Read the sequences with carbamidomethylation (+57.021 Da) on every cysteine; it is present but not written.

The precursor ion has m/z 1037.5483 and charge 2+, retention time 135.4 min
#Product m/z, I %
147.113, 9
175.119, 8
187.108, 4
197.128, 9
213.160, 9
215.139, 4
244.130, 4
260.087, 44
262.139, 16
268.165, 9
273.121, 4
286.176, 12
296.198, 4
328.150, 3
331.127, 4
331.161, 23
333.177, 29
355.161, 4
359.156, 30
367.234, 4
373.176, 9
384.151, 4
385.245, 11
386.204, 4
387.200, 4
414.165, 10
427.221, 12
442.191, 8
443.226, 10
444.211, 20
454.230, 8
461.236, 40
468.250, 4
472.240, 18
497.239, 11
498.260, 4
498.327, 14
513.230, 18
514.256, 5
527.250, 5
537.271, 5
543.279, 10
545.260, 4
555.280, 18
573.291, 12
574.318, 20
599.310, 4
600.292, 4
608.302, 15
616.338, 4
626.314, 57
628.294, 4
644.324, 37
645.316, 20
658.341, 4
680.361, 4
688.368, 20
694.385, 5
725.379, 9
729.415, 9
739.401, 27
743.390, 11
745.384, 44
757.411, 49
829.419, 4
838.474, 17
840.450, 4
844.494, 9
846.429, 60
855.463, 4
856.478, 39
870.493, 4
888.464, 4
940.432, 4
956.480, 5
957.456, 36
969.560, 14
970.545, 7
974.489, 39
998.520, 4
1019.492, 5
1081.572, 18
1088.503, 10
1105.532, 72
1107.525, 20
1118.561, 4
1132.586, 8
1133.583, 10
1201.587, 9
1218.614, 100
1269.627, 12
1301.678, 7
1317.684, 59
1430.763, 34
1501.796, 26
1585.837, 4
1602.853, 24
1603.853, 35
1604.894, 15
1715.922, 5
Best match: SGDVLTALVLMQTGNIQADK, probability 99%
Modified residues: none; Elemental formula: C88H152N24O31S; Monoisotopic mass: 2073.0776 Da; Error: +2.1 ppm; Bond coverage: 17 of 19; Protein: Uncharacterized protein (Bd2030, Q6MLI0); Protein positions: 169-188
Ions assigned:
y11 1218.614
y10 1105.532
y8 846.429
y12 1317.684
b7-H2O 626.314
b8 757.411
y7 745.384
b3 260.087
y4 461.236
b9 856.478
y9 974.489
b7 644.324
y9-NH3 957.456
y15 isotope 1603.853
y13 1430.763
b4 359.156
y3 333.177
b8-H2O 739.401
y14 1501.796
y15 1602.853
a4 331.161
y6 688.368
y5 574.318
y4-NH3 444.211
b6-H2O 555.280
b5 472.240
b9-H2O 838.474
y2 262.139
b10 969.560
LTA internal 286.176
b6 573.291
VLTA internal 385.245
y4-H2O 443.226
y10-NH3 1088.503
LTA-H2O internal 268.165
y11-NH3 1201.587
LT-H2O internal 197.128
y1 147.113
a8 729.415
VL internal 213.160
b5-H2O 454.230
y9-H2O 956.480
y16 1715.922
TGN internal 273.121
y15-NH3 1585.837
LT internal 215.139
TGNI internal 386.204
y2-H2O 244.130

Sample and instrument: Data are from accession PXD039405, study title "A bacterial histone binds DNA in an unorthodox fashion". Sample conditions: organism: Bdellovibrio bacteriovorus; material: cells; extract: whole cell extract; method: Q Exactive, HCD, 120 min gradient. Enzyme used for proteolysis: trypsin. The method of fragmentation was HCD.